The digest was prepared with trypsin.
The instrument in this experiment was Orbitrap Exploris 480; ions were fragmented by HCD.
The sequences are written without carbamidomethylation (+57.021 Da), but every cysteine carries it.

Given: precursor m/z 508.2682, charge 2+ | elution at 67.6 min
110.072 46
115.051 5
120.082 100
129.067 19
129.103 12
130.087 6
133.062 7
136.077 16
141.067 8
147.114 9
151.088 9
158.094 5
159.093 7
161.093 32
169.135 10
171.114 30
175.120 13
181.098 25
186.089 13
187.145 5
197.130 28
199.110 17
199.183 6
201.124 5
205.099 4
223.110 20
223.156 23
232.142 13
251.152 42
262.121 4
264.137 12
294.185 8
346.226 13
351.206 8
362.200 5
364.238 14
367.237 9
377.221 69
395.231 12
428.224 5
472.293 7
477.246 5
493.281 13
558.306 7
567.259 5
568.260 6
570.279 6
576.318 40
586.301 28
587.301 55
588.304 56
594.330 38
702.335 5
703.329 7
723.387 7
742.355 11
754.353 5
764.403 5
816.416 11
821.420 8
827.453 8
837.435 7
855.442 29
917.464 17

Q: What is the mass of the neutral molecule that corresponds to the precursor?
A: Using (m/z − 1.00728) × 2, the mass is 1014.522 Da.

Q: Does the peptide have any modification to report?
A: Negative.

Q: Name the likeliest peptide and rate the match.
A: {"HLIETFGGAA": "firm, 98%"}

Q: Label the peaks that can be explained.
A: 161.09 y(2), 251.15 b(2), 364.24 b(3), 493.28 b(4), 594.33 b(5), 855.44 b(8), 428.22 b(8)²⁺, 346.23 b(3)-H2O, 576.32 b(5)-H2O, 723.39 b(6)-H2O, 362.20 b(6)-H2O²⁺, 837.44 b(8)-H2O, 223.16 a(2), 827.45 a(8), 186.09 internal GGA, 262.12 internal FGG, 110.07 immonium H, 120.08 immonium F

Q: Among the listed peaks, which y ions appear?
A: y2.

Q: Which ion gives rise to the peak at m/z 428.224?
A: m/z 428.224 corresponds to b(8)²⁺, i.e. the first 8 residues (HLIETFGG), charge 2+.

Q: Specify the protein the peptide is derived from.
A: Egg-specific protein (693022, Q17219), residues 395 to 404.